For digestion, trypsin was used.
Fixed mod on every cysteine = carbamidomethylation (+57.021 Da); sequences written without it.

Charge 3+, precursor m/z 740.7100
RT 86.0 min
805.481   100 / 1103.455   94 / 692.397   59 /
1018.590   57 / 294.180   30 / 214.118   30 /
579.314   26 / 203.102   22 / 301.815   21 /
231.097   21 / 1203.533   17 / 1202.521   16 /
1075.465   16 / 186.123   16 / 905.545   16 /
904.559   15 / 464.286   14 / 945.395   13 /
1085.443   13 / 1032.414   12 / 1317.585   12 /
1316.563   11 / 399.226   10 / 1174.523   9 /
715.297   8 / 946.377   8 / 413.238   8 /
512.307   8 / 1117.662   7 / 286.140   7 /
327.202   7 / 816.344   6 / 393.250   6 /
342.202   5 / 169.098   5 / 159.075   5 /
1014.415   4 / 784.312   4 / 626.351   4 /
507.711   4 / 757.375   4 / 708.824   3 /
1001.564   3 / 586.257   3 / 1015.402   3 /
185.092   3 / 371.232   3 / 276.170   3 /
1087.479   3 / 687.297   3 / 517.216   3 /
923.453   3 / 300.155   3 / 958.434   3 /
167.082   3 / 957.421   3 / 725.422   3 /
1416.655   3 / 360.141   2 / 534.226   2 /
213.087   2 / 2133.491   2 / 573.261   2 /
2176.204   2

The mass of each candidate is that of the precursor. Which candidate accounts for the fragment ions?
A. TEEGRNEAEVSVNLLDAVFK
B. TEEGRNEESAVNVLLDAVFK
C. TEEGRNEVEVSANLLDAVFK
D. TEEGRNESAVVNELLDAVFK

Select B (TEEGRNEESAVNVLLDAVFK). Per candidate, the matched b and y ions number 13 for A, 19 for B, 11 for C and 11 for D.

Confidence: near certain
Explained peaks: y2 (294.180), y3 (393.250), y4 (464.286), y5 (579.314), y6 (692.397), y7 (805.481), y8 (904.559), y9 (1018.590), y10 (1117.662), b2 (231.097), b3 (360.141), b5 (573.261), b6 (687.297), b7 (816.344), b8 (945.395), b9 (1032.414), b10 (1103.455), b11 (1202.521), b12 (1316.563), y2-18 (276.170), y9-17 (1001.564), b2-18 (213.087), b9-18 (1014.415), b9-17 (1015.402), b9-18(2+) (507.711), b10-18 (1085.443), a2 (203.102), a10 (1075.465), a11 (1174.523), SA internal (159.075), VN-28 internal (186.123), VN internal (214.118), DAV internal (286.140), LDA internal (300.155), NVL internal (327.202), LLD internal (342.202), LDAV internal (399.226), LLDA internal (413.238), b11 13C (1203.533)